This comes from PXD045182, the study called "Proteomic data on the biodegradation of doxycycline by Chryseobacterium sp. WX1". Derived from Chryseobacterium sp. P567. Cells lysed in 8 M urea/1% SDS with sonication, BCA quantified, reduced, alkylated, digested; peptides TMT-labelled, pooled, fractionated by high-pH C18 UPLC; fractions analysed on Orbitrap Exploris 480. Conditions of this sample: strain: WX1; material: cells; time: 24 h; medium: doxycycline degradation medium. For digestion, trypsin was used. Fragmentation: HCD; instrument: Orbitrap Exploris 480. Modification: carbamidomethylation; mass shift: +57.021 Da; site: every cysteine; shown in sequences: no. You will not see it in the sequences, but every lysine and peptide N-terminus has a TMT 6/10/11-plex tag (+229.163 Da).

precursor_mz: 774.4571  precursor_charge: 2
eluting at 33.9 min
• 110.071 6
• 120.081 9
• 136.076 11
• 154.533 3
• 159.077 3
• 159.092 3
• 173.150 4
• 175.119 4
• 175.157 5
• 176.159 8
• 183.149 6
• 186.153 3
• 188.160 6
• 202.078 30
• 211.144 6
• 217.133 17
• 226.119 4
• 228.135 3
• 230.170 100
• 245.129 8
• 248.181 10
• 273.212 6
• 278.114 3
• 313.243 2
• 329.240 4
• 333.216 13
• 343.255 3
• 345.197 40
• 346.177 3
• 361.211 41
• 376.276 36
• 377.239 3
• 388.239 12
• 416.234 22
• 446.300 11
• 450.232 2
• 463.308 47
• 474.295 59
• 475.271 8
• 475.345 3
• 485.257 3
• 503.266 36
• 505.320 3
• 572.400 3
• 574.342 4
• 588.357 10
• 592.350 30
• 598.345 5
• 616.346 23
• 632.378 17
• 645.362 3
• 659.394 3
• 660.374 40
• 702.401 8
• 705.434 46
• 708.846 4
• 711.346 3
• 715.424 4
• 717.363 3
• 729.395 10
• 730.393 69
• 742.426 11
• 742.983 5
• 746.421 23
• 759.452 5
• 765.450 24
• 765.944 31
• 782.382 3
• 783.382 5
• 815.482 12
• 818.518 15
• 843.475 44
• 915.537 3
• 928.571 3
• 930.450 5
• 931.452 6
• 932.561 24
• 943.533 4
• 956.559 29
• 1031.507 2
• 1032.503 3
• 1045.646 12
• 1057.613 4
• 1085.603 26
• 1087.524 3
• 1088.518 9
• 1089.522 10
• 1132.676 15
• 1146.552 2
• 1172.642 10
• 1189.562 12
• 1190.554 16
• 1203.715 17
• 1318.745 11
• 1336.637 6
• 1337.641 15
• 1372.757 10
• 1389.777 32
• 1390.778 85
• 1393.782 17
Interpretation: DASLNILESK (high, 99%)
Chemical formula: C62[13C]8H120N14[15N]2O22 | Monoisotopic mass: 1546.8972 Da | Mass error: +1.6 ppm | Explained intensity: 53% | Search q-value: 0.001 | From protein: Rrf2 family transcriptional regulator (EU348_08850, A0A411DLW6) | Precursor neutral mass: 1546.900 Da
Peak assignments: internal AS 159.08; internal LN 228.14; whole tag 230.17; b1 345.20; y1 376.28; a2 388.24; b2 416.23; y2 463.31; a3 475.27; b3-H2O 485.26; b3 503.27; y3-H2O 574.34; a4 588.36; y3 592.35; b4-H2O 598.35; b4 616.35; a5 702.40; y4 705.43; b5 730.39; precursor-H2O²⁺ 765.45; precursor-NH3²⁺ 765.94; a6 815.48; y5 818.52; b6 843.48; y6-NH3 915.54; a7 928.57; y6 932.56; b7 956.56; y7 1045.65; a8 1057.61; b8 1085.60; y8 1132.68; b9 1172.64; y9 1203.72